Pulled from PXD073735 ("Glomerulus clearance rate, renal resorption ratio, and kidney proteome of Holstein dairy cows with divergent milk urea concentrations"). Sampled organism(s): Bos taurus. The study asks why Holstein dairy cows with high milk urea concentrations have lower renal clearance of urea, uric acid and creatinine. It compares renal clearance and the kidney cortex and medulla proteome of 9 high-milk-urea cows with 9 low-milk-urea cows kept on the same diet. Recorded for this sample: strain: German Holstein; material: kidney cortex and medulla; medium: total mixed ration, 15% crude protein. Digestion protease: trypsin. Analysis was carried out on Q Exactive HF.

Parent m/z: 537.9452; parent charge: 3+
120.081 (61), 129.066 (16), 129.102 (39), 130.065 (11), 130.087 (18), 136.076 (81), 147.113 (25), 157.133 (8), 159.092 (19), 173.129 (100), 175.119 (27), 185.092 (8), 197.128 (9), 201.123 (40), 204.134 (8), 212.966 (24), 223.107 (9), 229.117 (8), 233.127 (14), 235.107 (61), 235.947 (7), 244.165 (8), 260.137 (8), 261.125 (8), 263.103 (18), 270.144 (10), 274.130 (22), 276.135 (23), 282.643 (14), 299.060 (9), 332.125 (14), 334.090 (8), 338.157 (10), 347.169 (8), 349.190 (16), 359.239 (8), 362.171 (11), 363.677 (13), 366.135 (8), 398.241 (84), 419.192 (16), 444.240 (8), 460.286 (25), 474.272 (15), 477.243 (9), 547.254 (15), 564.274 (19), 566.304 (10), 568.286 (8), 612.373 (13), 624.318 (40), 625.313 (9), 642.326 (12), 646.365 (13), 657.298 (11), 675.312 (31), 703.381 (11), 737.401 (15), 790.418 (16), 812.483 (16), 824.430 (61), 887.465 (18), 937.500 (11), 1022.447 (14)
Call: PYTGQQISLFQAMK
Conf.: 0.99
Calculated mass: 1610.8127 Da
Share of listed intensity explained: 37%
Cleavages seen: 11 of 13
Protein match: Epiplakin 1 (EPPK1, A0A3Q1LMV9)
Taxon: Bos taurus
Observed mass: 1610.814 Da
Peptide ends: one end was not made by the enzyme
Order not shown by the fragments: P1-Y2, A12-M13
Peaks accounted for: 120.081: Imm-F, 129.102: y1-H2O, 130.087: y1-NH3, 136.076: Imm-Y, 147.113: y1, 233.127: a2, 261.125: b2, 347.169: internal FQA, 349.190: y3, 362.171: b3, 419.192: b4, 477.243: y4, 547.254: b5, 624.318: y5, 657.298: b6-H2O, 675.312: b6, 737.401: y6, 824.430: y7